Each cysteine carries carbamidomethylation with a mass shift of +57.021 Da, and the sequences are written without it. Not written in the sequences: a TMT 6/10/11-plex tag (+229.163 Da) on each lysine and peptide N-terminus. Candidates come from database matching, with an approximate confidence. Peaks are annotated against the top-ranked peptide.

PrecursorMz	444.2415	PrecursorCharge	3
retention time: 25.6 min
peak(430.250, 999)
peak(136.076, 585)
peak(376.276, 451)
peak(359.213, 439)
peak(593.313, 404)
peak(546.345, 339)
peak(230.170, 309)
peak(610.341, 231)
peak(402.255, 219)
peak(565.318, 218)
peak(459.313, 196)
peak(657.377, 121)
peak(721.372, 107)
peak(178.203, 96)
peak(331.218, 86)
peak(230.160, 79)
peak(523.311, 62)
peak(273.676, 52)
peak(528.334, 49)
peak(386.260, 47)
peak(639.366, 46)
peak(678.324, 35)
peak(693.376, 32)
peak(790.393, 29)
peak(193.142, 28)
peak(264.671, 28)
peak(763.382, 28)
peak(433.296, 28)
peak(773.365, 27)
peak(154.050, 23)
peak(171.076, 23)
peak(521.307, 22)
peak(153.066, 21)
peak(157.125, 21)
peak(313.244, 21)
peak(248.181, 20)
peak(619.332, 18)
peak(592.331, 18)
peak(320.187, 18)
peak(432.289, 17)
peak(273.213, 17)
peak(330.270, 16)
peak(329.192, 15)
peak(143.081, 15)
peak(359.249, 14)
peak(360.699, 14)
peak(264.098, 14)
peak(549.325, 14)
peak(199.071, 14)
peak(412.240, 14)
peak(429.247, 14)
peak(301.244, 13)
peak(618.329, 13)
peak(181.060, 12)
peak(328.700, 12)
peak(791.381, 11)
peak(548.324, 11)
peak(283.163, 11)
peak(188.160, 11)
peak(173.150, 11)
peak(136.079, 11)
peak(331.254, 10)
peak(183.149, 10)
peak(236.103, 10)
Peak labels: imm(Y) = 136.076 | intact tag = 230.170 | a1 = 331.218 | b1 = 359.213 | y1-NH3 = 359.249 | y4-H2O²⁺ = 360.699 | y1 = 376.276 | a2 = 402.255 | b2-H2O = 412.240 | b2 = 430.250 | y2-CH4SO = 459.313 | y2 = 523.311 | y3-CH4SO = 546.345 | a3 = 565.318 | y3-H2O = 592.331 | b3 = 593.313 | y3 = 610.341 | a4 = 693.376 | b4 = 721.372 | b5-H2O = 790.393 | b5-NH3 = 791.381
Suggested sequence: EAYQSM(+15.99)K
P(correct): 99%
Modifications: oxidation on M6
Elemental formula: C52[13C]8H97N11[15N]2O18S
Calculated mass: 1329.7004 Da
Intensity explained: 81%
Cleavages seen: 6 of 6
Order not fixed by the main ion series: none

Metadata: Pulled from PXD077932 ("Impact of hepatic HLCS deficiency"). The origin of the sample is Mus musculus. Recorded for this sample: run type: fraction series; material: liver; genotype: Hlcs floxed; time: 24 h fasted; tmt mix: eGFP-injected control and iCre-injected Hlcs liver knockout; fraction: 16. Cleavage enzyme: trypsin. Mass spectrometer Orbitrap Fusion Lumos, fragmentation HCD.